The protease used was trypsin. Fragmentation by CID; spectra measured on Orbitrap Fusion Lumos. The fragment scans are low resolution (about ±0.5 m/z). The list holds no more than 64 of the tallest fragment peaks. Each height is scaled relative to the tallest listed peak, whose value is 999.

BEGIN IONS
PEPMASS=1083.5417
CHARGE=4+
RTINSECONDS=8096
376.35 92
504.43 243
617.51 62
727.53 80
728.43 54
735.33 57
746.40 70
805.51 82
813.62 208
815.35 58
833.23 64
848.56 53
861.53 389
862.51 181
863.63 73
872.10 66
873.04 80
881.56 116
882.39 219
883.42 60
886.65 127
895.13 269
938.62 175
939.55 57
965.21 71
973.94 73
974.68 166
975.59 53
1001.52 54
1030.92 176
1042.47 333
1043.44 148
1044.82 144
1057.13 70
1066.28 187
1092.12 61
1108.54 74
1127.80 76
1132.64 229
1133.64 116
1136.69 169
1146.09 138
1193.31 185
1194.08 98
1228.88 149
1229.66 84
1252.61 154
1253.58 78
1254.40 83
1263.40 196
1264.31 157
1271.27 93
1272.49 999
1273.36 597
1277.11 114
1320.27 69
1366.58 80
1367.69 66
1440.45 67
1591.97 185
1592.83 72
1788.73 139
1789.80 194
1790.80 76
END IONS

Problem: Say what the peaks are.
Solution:
  376.35 y(1) +K[TMT6plex]
  504.43 y(2) +Q
  617.51 y(3) +I
  746.40 y(4) +E
  861.53 y(5) +D
  974.68 y(6) +I
  1132.64 y(8) +GT
  881.56 y(14)²⁺
  938.62 y(15)²⁺ +N
  1030.92 y(17)²⁺ +LA
  1066.28 y(18)²⁺ +A
  1272.49 y(22)²⁺
  735.33 b(4)
  882.39 b(5) +M[Oxidation]
  1042.47 b(6) +C[Carbamidomethyl]
  1252.61 b(8) +PL
  1366.58 b(9) +N
  813.62 b(12)²⁺ +SDG
  1788.73 b(13) +Y
  895.13 b(13)²⁺
  1136.69 b(18)²⁺
  1193.31 b(19)²⁺ +L
  1228.88 b(20)²⁺ +A
  1057.13 y(18)-H2O²⁺
  1263.40 y(22)-H2O²⁺
  1092.12 b(17)-H2O²⁺
  862.51 y(5) isotope
  883.42 b(5) isotope
  975.59 y(6) isotope
  1043.44 b(6) isotope
  1133.64 y(8) isotope
  1253.58 b(8) isotope
  1367.69 b(9) isotope

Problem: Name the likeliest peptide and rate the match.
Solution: [TMT6plex]-EVNYM[Oxidation]C[Carbamidomethyl]PLNSDGYPDSLALANNSTLTIGTIDEIQK[TMT6plex] [0.99]